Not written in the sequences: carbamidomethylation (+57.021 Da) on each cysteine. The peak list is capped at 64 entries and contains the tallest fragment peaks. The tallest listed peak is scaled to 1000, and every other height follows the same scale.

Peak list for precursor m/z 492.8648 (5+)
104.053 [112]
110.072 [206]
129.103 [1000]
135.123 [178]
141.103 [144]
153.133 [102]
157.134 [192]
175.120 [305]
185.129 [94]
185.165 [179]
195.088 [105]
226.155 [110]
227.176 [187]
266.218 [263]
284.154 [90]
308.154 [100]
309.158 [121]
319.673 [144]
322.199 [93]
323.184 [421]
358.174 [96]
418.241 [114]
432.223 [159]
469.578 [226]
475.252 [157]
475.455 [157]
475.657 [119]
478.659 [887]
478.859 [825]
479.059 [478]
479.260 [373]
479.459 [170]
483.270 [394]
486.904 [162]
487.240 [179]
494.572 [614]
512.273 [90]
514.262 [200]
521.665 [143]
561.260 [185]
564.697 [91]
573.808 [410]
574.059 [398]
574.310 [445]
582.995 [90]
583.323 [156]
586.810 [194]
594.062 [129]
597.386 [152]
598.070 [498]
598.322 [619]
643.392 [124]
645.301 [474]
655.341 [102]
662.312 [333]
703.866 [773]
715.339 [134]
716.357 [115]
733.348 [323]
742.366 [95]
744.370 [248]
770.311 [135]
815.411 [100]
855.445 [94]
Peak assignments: 104.053 -> imm(M), 110.072 -> imm(H), 141.103 -> a2, 175.120 -> y1, 323.184 -> y4++, 469.578 -> y10+++, 478.659 -> y19^5, 478.859 -> y19^5 13C, 479.059 -> y19^5 13C2, 479.260 -> b13+++, 512.273 -> y11+++, 582.995 -> y13+++, 586.810 -> y8++, 655.341 -> y9++, 703.866 -> y10++
Rank 1: APSRNGMVLKPHFHKDWQRR 90%
Modifications: none | Calculated monoisotopic mass: 2459.2869 Da | Share of listed intensity explained: 32% | Measured neutral mass: 2459.288 Da | Order not shown by the fragments: P2-M7, V8-L9, H14-D16, W17-R19

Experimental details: Biological source: Homo sapiens. Enzymatic digestion was performed using trypsin. Fragmentation technique: HCD.